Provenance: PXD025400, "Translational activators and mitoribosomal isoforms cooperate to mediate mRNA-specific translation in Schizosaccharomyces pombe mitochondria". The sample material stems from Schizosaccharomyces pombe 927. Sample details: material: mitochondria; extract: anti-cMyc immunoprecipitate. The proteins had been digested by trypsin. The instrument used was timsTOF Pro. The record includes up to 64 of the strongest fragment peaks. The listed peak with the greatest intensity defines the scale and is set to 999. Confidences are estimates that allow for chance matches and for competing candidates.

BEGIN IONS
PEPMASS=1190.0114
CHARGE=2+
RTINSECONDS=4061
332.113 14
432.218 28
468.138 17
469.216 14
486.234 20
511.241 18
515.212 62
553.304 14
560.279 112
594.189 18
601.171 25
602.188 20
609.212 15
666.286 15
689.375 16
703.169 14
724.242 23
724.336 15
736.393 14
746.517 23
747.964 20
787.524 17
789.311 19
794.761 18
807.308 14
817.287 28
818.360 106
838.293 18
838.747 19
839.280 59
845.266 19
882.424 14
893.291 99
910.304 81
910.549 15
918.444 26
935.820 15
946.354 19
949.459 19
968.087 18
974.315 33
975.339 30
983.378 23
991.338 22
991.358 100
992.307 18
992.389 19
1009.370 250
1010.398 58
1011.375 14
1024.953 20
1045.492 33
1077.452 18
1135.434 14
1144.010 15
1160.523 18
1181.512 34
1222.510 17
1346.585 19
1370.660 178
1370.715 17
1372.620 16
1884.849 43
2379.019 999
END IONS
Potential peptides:
  SDEYNDDAVPLDQVEEGAQER	0.99
Error: -2.7 ppm | Organism: Schizosaccharomyces pombe
Labelled peaks:
y3 432.218
y5 560.279
y7 818.360
y9 1045.492
y10 1160.523
y12 1370.660
y17 1884.849
b3 332.113
b5 609.212
b6 724.242
b7 839.280
b8 910.304
b9 1009.370
y4-NH3 486.234
b8-NH3 893.291
b9-H2O 991.358
p-NH3++ 1181.512
p 2379.019